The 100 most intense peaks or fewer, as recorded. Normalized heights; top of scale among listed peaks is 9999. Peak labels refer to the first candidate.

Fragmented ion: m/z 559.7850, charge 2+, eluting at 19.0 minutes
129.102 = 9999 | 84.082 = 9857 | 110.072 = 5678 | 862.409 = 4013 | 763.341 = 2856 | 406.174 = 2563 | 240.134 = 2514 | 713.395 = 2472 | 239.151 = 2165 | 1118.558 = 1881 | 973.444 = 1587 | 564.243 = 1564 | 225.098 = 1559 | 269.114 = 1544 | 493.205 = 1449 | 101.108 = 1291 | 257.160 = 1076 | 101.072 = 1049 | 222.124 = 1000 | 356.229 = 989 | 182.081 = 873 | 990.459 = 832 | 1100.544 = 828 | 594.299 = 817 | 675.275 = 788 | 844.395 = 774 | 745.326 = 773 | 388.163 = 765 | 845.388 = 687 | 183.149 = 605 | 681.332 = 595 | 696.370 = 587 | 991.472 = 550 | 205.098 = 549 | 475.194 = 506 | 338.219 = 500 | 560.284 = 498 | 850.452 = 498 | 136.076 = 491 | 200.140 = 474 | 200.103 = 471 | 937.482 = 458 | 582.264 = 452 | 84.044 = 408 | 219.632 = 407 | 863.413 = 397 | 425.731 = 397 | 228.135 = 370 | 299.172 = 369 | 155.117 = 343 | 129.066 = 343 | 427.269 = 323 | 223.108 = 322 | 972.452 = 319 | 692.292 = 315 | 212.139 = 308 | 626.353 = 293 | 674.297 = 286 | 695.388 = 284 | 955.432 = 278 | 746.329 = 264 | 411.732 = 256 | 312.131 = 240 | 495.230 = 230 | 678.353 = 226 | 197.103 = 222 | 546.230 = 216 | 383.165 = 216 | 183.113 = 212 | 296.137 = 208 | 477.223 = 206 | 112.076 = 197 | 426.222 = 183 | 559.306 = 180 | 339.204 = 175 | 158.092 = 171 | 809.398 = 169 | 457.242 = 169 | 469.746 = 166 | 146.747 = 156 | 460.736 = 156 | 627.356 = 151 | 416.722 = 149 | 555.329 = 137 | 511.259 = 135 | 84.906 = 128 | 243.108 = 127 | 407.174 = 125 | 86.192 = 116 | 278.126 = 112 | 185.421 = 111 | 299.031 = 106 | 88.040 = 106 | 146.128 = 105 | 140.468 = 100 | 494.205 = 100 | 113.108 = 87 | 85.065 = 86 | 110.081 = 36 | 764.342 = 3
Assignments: 182.081 [y1 +Y] | 269.114 [y2 +S] | 406.174 [y3 +H] | 493.205 [y4 +S] | 564.243 [y5 +A] | 692.292 [y6 +Q] | 763.341 [y7 +A] | 862.409 [y8 +V] | 990.459 [y9 +Q] | 257.160 [b2 +KQ] | 356.229 [b3 +V] | 427.269 [b4 +A] | 555.329 [b5 +Q] | 626.353 [b6 +A] | 713.395 [b7 +S] | 850.452 [b8 +H] | 425.731 [b8++] | 937.482 [b9 +S] | 388.163 [y3-H2O] | 475.194 [y4-H2O] | 546.230 [y5-H2O] | 674.297 [y6-H2O] | 675.275 [y6-NH3] | 745.326 [y7-H2O] | 844.395 [y8-H2O] | 972.452 [y9-H2O] | 973.444 [y9-NH3] | 239.151 [b2-H2O] | 240.134 [b2-NH3] | 338.219 [b3-H2O] | 339.204 [b3-NH3] | 695.388 [b7-H2O] | 696.370 [b7-NH3] | 416.722 [b8-H2O++] | 460.736 [b9-NH3++] | 101.108 [a1] | 1118.558 [p] | 197.103 [SH-CO internal] | 200.103 [AQ internal] | 200.140 [QV-CO internal] | 225.098 [SH internal] | 228.135 [QV internal] | 278.126 [ASH-H2O internal] | 296.137 [ASH internal] | 299.172 [QVA internal] | 312.131 [SHS internal] | 383.165 [ASHS internal] | 84.044 [imm. Q-NH3] | 84.082 [imm. K-NH3] | 101.072 [imm. Q] | 110.072 [imm. H] | 136.076 [imm. Y] | 407.174 [y3 isotope] | 494.205 [y4 isotope] | 627.356 [b6 isotope] | 746.329 [y7-H2O isotope] | 764.342 [y7 isotope] | 863.413 [y8 isotope]
Sequence: KQVAQASHSY
Conf.: 99%
Modified residues: none
Monoisotopic mass: 1117.5516 Da
Precursor mass error: +3.4 ppm
Intensity explained: 73%
Bonds covered: 9 of 9
Source protein: Protein SCO2 homolog, mitochondrial (SCO2, O43819)
Position in protein: 196-205
Measured neutral mass: 1117.555 Da

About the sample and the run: Organism(s): Homo sapiens. Conditions of this sample: extract: MHC class I immunoprecipitated peptides. Enzyme field: none; sample not digested. These spectra were measured on orbitrap.